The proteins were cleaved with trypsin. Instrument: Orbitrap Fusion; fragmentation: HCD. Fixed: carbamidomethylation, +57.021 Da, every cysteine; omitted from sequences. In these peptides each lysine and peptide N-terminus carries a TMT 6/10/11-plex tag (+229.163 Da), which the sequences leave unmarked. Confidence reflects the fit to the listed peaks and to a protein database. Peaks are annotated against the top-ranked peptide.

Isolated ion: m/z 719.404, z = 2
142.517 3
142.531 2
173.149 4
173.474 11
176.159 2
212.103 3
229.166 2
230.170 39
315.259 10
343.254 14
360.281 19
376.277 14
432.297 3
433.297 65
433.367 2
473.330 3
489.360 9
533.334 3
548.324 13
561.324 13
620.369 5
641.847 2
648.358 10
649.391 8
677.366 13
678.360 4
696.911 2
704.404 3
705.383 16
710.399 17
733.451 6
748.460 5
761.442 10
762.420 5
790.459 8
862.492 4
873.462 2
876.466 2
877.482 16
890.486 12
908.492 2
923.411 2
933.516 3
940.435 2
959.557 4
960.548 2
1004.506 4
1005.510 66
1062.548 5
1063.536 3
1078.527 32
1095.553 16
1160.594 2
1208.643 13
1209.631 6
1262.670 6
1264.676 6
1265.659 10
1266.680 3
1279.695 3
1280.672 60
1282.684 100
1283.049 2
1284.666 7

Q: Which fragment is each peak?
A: y1 at 376.277 | y2 at 433.297 | y3 at 548.324 | y4 at 677.366 | y5 at 790.459 | y6 at 877.482 | y7 at 1095.553 | b1 at 343.254 | b2 at 561.324 | b3 at 648.358 | b4 at 761.442 | b5 at 890.486 | b6 at 1005.510 | y7-NH3 at 1078.527 | a1 at 315.259 | a2 at 533.334 | a3 at 620.369 | a5 at 862.492 | prec-H2O 2+ at 710.399 | cleaved tag at 230.170

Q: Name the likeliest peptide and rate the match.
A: LW(+31.99)SLEDGK (probable, 90%)

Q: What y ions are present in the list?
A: y1, y2, y3, y4, y5, y6 and y7.

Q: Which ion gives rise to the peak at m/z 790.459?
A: Peak m/z 790.459 -> y5: the last 5 residues (LEDGK), charge 1+.

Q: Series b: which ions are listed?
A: b1, b2, b3, b4, b5 and b6.

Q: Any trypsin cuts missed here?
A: None.